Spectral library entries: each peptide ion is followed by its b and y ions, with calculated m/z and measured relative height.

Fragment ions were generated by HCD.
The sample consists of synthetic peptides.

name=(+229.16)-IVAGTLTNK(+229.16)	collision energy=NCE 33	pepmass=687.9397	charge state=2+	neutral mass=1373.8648
MZ|I(rel)|ion
343.254|999|b1+
376.276|350|y1+
442.323|729|b2+
490.319|260|y2+
513.360|460|b3+
570.381|150|b4+
591.366|300|y3+
671.429|220|b5+
704.450|230|y4+
784.513|190|b6+
805.498|150|y5+
862.520|539|y6+
885.561|140|b7+
933.557|619|y7+
999.604|110|b8+
1032.625|729|y8+
$$$$

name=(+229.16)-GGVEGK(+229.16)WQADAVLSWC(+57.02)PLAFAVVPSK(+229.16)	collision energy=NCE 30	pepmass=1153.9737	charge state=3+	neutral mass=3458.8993
MZ|I(rel)|ion
376.276|70|y1+
443.282|10|b3+
463.308|20|y2+
493.805|20|b6++
560.361|999|y3+
572.324|40|b4+
586.845|20|b7++
629.392|30|y10++
650.874|40|b8++
659.429|380|y4+
686.393|30|b9++
709.407|40|y11++
743.906|370|b10++
758.497|210|y5+
779.425|170|b11++
828.959|430|b12++
829.534|210|y6+
885.501|440|b13++
929.017|300|b14++
976.603|280|y7+
986.604|20|b6+
1022.057|140|b15++
1047.640|150|y8+
1080.590|10|y18++
1102.072|699|b16++
1144.619|30|y19++
1150.599|30|b17++
1160.724|30|y9+
1172.683|20|b7+
1207.141|260|b18++
1242.659|370|b19++
1257.777|410|y10+
1300.741|30|b8+
1316.193|150|b20++
1351.712|170|b21++
1371.779|30|b9+
1401.246|130|b22++
1417.807|120|y11+
1450.780|90|b23++
1486.805|40|b10+
1557.843|30|b11+
1603.887|30|y12+
1656.911|40|b12+
1690.919|30|y13+
1769.995|40|b13+
1804.003|20|y14+
1857.027|10|b14+
$$$$

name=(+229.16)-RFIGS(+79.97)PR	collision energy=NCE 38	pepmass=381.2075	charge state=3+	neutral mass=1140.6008
MZ|I(rel)|ion
175.119|559|y1+
193.639|410|b1++
267.173|210|b2++
272.172|999|y2+
323.716|130|b3++
352.226|320|b4++
533.340|60|b2+
646.424|10|b3+
$$$$

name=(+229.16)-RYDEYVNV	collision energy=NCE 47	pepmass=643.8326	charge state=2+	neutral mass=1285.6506
MZ|I(rel)|ion
118.086|91|y1+
232.129|91|y2+
386.271|212|b1+
397.206|999|b4++
478.737|242|b5++
528.272|30|b6++
549.335|61|b2+
664.362|635|b3+
793.404|484|b4+
956.468|151|b5+
$$$$

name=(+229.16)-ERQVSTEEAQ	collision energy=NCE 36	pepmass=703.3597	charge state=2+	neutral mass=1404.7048
MZ|I(rel)|ion
147.076|619|y1+
218.114|300|y2+
347.156|10|y3+
359.213|60|b1+
415.240|60|b5++
465.764|90|b6++
515.314|50|b2+
530.285|539|b7++
594.807|999|b8++
630.325|320|b9++
643.372|30|b3+
742.441|30|b4+
829.473|20|b5+
930.521|20|b6+
1047.506|20|y9+
1059.563|90|b7+
1188.606|150|b8+
1259.643|50|b9+
$$$$

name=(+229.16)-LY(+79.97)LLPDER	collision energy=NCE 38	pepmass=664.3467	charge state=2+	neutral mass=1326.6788
MZ|I(rel)|ion
175.119|230|y1+
304.162|999|y2+
343.254|100|b1+
516.241|100|y4+
586.284|100|b2+
629.325|20|y5+
699.368|180|b3+
742.409|20|y6+
812.452|220|b4+
985.439|20|y7+
1024.532|190|b6+
1153.574|20|b7+
$$$$

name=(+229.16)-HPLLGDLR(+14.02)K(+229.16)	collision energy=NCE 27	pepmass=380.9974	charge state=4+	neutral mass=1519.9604
MZ|I(rel)|ion
184.118|50|b1++
232.645|40|b2++
289.187|90|b3++
330.242|999|y3++
345.729|50|b4++
367.229|599|b1+
374.239|20|b5++
376.276|40|y1+
385.587|160|y8+++
387.755|10|y4++
416.266|170|y5++
431.753|140|b6++
464.282|50|b2+
472.808|719|y6++
529.350|300|y7++
577.366|70|b3+
577.877|90|y8++
$$$$

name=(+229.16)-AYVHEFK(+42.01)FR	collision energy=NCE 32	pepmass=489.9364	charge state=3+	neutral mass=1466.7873
MZ|I(rel)|ion
175.119|120|y1+
301.207|120|b1+
322.187|100|y2+
350.703|320|b4++
415.224|160|b5++
453.235|120|y6++
464.271|609|b2+
488.758|20|b6++
492.293|160|y3+
563.339|999|b3+
573.811|20|b7++
639.361|450|y4+
700.398|30|b4+
768.404|460|y5+
905.463|60|y6+
$$$$

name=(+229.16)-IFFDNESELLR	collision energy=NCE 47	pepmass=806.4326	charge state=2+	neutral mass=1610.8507
MZ|I(rel)|ion
175.119|999|y1+
288.203|120|y2+
343.254|649|b1+
401.287|230|y3+
490.323|370|b2+
530.330|40|y4+
617.362|130|y5+
637.391|110|b3+
746.404|20|y6+
752.418|270|b4+
860.447|130|y7+
866.461|130|b5+
975.474|20|y8+
995.504|50|b6+
1082.536|20|b7+
1122.543|10|y9+
1211.578|10|b8+
1269.611|20|y10+
$$$$

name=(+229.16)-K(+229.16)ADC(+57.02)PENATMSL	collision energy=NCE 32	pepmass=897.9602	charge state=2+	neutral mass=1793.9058
MZ|I(rel)|ion
132.102|10|y1+
219.134|130|y2+
350.174|40|y3+
580.313|290|b6++
587.428|90|b1+
637.334|859|b7++
658.465|30|b2+
672.853|999|b8++
723.377|989|b9++
773.492|370|b3+
788.897|270|b10++
832.413|210|b11++
862.398|30|y8+
933.523|110|b4+
1022.428|20|y9+
1159.618|80|b6+
1273.661|80|b7+
1344.698|60|b8+
1445.746|30|b9+
$$$$